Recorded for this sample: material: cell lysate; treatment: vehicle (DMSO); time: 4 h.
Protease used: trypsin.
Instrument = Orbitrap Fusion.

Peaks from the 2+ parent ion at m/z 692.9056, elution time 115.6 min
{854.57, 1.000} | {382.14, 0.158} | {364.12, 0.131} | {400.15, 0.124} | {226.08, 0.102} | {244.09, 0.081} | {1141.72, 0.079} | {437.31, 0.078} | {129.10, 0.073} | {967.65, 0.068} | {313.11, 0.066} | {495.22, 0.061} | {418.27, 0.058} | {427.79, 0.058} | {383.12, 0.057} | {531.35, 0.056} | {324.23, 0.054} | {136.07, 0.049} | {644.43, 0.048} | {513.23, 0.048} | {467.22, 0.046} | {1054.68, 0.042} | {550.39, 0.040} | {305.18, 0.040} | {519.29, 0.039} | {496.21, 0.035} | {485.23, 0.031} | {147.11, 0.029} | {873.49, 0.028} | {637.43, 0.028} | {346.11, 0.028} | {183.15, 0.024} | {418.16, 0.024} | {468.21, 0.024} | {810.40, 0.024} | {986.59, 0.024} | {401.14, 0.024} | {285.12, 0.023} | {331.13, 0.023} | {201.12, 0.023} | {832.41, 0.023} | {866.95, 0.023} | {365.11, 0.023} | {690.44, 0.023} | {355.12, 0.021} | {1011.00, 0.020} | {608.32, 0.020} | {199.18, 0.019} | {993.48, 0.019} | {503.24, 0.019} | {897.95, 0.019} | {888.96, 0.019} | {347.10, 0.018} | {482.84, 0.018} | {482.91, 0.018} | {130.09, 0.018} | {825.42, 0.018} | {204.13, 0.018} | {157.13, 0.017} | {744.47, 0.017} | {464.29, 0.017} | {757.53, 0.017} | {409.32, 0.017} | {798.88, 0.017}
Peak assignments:
- 129.10: y(1)-H2O
- 130.09: y(1)-NH3
- 147.11: y(1)
- 201.12: y(2)-NH3
- 226.08: b(2)-H2O
- 244.09: b(2)
- 305.18: y(3)
- 313.11: b(3)-H2O
- 324.23: int IPI
- 331.13: b(3)
- 400.15: b(4)-H2O
- 418.16: b(4)
- 418.27: y(4)
- 427.79: y(8)^2
- 437.31: int IPII
- 513.23: b(5)-H2O
- 531.35: y(5)
- 550.39: int PIIIL
- 637.43: int PIIILS
- 644.43: y(6)
- 757.53: y(7)
- 854.57: y(8)
- 967.65: y(9)
- 1054.68: y(10)
- 1141.72: y(11)
Plausible peptides:
  ENSSIPIIILSAK (confidence 0.99)
Matched intensity: 65%; Backbone bonds with an ion: 10 of 12; Observed mass: 1383.797 Da